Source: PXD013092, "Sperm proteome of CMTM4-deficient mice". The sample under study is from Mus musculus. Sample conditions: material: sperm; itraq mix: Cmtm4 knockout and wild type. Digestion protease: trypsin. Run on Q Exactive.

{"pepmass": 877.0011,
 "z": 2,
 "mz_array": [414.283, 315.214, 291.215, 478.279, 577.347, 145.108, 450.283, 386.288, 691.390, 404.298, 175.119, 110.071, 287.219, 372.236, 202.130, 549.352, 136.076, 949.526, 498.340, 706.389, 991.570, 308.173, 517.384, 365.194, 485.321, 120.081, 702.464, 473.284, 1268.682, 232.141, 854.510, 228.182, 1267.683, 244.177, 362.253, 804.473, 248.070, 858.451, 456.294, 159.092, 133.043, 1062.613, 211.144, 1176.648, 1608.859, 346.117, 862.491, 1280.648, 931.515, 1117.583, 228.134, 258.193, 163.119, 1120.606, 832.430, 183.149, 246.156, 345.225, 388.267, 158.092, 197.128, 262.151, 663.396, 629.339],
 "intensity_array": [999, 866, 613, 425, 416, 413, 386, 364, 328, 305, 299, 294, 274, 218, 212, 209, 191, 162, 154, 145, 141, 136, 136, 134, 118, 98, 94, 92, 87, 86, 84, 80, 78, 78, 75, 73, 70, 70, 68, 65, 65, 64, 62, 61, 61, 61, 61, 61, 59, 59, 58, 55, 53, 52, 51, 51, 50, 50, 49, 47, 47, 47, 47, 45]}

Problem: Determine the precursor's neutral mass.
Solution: 1751.988 Da, which is the difference m/z − 1.00728 multiplied by 2.

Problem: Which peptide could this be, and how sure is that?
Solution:
  [iTRAQ4plex]-YGLVNISC[Carbamidomethyl]GQLLK[iTRAQ4plex] [99%]

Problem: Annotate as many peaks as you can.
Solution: y1 (291.215), y2 (404.298), y3 (517.384), y5 (702.464), y6 (862.491), y7 (949.526), y8 (1062.613), y9 (1176.648), b1 (308.173), b2 (365.194), b3 (478.279), b4 (577.347), b5 (691.390), b6 (804.473), y2-H2O (386.288), y7-H2O (931.515), a3 (450.283), a4 (549.352), a5 (663.396), int C[Carbamidomethyl]GQ (346.117), C(cam) immonium (133.043), Y immonium (136.076), cleaved tag (145.108)